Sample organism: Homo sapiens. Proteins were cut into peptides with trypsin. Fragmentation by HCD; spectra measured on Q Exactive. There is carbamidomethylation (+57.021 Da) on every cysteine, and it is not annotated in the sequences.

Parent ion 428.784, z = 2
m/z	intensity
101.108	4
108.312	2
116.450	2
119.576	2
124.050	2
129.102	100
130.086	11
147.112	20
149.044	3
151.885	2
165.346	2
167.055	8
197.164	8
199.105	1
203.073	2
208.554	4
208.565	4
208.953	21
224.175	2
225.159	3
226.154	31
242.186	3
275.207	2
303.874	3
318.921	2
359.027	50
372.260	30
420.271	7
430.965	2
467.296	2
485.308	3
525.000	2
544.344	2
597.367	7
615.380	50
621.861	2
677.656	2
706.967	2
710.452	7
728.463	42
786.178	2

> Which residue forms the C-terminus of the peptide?
It is lysine (K).

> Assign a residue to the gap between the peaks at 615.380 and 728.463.
Here the gap is 113.083, a match for leucine or isoleucine (L/I) with its residue mass of 113.084.

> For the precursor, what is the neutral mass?
Mass (neutral) 855.553 Da, computed as (m/z − 1.00728) × 2.

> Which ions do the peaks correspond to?
y1 +K = 147.112; y2 +K = 275.207; y3 +P = 372.260; y5 +AT = 544.344; y6 +A = 615.380; y7 +L = 728.463; b2 +KL = 242.186; b5 +AAT = 485.308; b7 +PK = 710.452; y1-H2O = 129.102; y1-NH3 = 130.086; y6-H2O = 597.367; b2-H2O = 224.175; b2-NH3 = 225.159; b5-H2O = 467.296; a1 = 101.108; precursor-NH3++ = 420.271; int(PK) = 226.154

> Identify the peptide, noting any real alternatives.
KLAATPKK
Estimated confidence: confident

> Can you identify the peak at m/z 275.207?
The identity of the m/z 275.207 peak is y2: the last 2 residues (KK), charge 1+.

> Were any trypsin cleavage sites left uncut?
2, after K1 and K7.

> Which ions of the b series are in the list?
b2, b5 and b7.